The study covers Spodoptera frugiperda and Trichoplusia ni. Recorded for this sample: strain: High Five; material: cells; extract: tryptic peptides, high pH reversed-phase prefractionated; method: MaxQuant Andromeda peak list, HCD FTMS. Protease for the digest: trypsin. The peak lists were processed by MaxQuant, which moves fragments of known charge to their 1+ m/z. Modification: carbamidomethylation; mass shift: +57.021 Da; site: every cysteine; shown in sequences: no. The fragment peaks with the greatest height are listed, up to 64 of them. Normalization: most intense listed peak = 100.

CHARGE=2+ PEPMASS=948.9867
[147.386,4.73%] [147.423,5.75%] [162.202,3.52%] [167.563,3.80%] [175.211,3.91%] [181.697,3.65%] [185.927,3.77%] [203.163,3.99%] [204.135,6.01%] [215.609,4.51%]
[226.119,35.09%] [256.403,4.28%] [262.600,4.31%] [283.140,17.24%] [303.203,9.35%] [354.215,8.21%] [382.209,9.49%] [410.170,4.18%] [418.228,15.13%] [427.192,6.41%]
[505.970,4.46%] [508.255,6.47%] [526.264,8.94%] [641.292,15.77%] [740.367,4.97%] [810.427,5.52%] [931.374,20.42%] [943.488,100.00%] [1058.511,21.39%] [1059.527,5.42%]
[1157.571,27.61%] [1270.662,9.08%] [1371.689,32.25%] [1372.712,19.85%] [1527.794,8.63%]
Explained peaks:
204.135 → y2
226.119 → PQ internal
283.140 → PQG internal
303.203 → y3
382.209 → PQGV internal
410.170 → b5-NH3
418.228 → y4
427.192 → b5
508.255 → b6-H2O
526.264 → b6
641.292 → PNTNVD internal
943.488 → y9
1058.511 → y10
1157.571 → y11
1270.662 → y12
1371.689 → y13
1527.794 → y15
Suggested sequence: GSPQGVTLVDPNTNVDVGK - very strong
Precursor mass error: -0.0 ppm
Protein match: Staphylococcal nuclease domain-containing protein 1 (LOC113498757, A0A7E5W287)
Protein positions: 820-838